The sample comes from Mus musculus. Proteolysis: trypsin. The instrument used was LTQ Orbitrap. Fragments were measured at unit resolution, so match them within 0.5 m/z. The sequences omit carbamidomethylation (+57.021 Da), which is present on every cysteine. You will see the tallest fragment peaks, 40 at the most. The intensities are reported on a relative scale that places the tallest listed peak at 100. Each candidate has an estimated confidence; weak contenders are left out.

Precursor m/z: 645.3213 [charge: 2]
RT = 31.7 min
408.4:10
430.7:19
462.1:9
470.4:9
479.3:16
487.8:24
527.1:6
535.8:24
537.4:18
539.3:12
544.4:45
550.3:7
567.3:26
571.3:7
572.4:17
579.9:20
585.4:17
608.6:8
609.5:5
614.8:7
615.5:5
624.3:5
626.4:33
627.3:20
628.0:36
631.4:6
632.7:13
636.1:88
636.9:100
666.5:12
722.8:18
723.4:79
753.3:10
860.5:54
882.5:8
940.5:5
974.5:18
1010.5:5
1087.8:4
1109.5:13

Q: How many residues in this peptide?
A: 11 residues.

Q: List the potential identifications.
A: MALNHGEEQVR(+6.02) (very strong, 99%)

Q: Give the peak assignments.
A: 408.4 y3, 487.8 y8++, 537.4 y4, 539.3 a5, 544.4 y9++, 550.3 b5-NH3, 567.3 b5, 579.9 y10++, 624.3 b6, 636.1 precursor-H2O++, 666.5 y5, 723.4 y6, 753.3 b7, 860.5 y7, 882.5 b8, 974.5 y8, 1010.5 b9, 1087.8 y9, 1109.5 b10

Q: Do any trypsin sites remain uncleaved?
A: No site was missed.

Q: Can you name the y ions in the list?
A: y3, y4, y5, y6, y7, y8, y9 and y10.